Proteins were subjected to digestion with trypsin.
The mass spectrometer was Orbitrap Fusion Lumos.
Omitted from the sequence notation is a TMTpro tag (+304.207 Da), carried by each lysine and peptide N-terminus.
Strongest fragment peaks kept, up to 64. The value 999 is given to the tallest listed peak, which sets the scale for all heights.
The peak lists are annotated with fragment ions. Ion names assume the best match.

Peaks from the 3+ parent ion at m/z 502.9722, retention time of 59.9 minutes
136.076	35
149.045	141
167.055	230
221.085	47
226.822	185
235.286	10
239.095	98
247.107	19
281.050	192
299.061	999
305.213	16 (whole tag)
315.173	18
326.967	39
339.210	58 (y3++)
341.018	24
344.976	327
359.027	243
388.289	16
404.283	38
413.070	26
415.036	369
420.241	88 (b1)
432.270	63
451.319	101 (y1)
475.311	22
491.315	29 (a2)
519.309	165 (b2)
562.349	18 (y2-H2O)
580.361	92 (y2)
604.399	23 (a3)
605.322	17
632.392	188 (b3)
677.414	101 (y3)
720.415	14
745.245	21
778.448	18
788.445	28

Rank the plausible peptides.
DVLPTPEK
Est. probability: 0.99

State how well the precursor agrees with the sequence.
The calculated value is m/z 502.9723, and the resulting error is -0.2 ppm.

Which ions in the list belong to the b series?
b1, b2 and b3.